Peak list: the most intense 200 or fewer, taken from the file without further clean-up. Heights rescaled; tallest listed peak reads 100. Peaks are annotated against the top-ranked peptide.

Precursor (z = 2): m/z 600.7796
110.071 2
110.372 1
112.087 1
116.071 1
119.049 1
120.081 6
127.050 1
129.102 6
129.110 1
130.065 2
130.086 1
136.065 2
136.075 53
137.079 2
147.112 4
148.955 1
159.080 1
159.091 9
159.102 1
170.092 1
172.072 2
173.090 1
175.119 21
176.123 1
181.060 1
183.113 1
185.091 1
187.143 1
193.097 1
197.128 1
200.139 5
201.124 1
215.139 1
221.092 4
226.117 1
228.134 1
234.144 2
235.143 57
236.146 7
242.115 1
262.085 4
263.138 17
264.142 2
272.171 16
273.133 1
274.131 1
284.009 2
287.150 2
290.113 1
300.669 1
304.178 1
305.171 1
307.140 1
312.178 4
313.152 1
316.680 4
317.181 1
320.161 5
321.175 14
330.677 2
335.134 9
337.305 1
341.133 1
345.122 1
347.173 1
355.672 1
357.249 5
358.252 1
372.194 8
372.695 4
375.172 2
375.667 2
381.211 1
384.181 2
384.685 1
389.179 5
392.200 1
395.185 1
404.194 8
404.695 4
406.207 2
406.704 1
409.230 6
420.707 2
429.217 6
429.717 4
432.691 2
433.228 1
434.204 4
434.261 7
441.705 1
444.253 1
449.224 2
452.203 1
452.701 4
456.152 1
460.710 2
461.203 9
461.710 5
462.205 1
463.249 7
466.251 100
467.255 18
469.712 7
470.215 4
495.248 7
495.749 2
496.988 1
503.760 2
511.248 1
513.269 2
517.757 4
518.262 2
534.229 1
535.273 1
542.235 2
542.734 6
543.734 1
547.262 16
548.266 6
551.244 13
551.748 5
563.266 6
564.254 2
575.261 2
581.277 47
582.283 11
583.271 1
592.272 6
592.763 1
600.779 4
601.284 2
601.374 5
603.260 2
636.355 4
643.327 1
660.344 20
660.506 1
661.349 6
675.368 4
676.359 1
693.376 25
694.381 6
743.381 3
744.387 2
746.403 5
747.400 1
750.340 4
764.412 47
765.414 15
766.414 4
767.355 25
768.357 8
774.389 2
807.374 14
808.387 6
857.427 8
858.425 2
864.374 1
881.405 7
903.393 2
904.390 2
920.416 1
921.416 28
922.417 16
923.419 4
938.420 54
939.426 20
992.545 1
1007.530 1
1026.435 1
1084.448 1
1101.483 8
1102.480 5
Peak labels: 110.071 (immonium H); 112.087 (immonium R-NH3); 136.075 (immonium Y); 137.079 (immonium Y M+1); 159.091 (immonium W); 172.072 (GN internal); 175.119 (y_1); 176.123 (y_1 M+1); 193.097 (YG-CO internal); 221.092 (YG internal); 235.143 (a_2); 236.146 (a_2 M+1); 263.138 (b_2); 264.142 (b_2 M+1); 312.178 (y_2); 320.161 (b_3); 335.134 (YGN internal); 375.667 (y_6-NH3 2+); 384.181 (y_6 2+); 384.685 (y_6 2+ M+1); 392.200 (y_3-NH3); 406.207 (a_4); 409.230 (y_3); 432.691 (y_7-NH3 2+); 434.204 (b_4); 449.224 (y_4-NH3); 461.203 (y_8-NH3 2+); 466.251 (y_4); 467.255 (y_4 M+1); 469.712 (y_8 2+); 470.215 (y_8 2+ M+1); 542.734 (y_9-NH3 2+); 551.244 (y_9 2+); 551.748 (y_9 2+ M+1); 564.254 (y_5-NH3); 581.277 (y_5); 582.283 (y_5 M+1); 592.272 (precursor-NH3 2+); 600.779 (precursor 2+); 601.284 (precursor 2+ M+1); 603.260 (b_5-NH3); 767.355 (y_6); 768.357 (y_6 M+1); 864.374 (y_7-NH3); 881.405 (y_7); 938.420 (y_8); 939.426 (y_8 M+1); 1026.435 (b_9); 1084.448 (y_9-NH3); 1101.483 (y_9); 1102.480 (y_9 M+1)
Plausible peptides:
1. VYGNWN(deam)GPHR [confident, 99%]
Mods: deamidation on N6 | Mass error: -2.1 ppm | Protein: Cartilage acidic protein 1 (CRTAC1, Q9NQ79) | Taxon: Homo sapiens | Neutral mass: 1199.545 Da | Order not fixed by the main ion series: none

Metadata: Sample: Homo sapiens. Fragmentation was carried out by HCD.